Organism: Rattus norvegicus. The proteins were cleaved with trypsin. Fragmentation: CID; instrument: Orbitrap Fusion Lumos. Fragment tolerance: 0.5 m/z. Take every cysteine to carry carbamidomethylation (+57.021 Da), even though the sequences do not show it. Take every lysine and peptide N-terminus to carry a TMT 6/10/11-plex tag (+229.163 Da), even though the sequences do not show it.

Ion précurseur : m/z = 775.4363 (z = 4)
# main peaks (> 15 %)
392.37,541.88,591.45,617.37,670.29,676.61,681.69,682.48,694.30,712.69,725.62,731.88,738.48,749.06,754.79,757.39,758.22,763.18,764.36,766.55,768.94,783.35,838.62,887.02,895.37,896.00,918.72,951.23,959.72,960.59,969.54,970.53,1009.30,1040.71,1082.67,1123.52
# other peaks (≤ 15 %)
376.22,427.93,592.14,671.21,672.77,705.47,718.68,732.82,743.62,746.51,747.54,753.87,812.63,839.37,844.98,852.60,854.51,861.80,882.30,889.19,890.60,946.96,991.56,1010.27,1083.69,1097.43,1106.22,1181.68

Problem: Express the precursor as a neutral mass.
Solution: With 1.00728 as the proton mass, (m/z − 1.00728) × 4 = 3097.716 Da.

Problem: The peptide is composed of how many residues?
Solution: The peptide is 23 residues long.

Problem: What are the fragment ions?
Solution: 738.48 = y10++, 838.62 = y12++, 895.37 = y13++, 959.72 = y14++, 1009.30 = y15++, 749.06 = y17+++, 670.29 = b4, 783.35 = b5, 854.51 = b6, 969.54 = b7, 1082.67 = b8, 1181.68 = b9, 712.69 = b11++, 768.94 = b12++, 812.63 = b13++, 671.21 = b4 isotope, 970.53 = b7 isotope, 1083.69 = b8 isotope

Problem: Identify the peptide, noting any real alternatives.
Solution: VVELLADIVQNISLEDSQIEKER
Confidence: very strong

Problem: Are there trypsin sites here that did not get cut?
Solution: Yes, 1: after K21.

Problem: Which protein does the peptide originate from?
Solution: Cytochrome b-c1 complex subunit 1, mitochondrial (Uqcrc1, Q68FY0), residues 143 to 165.

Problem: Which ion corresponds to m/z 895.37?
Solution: m/z 895.37 is labelled y13++, which refers to the last 13 residues (NISLEDSQIEKER), charge 2+.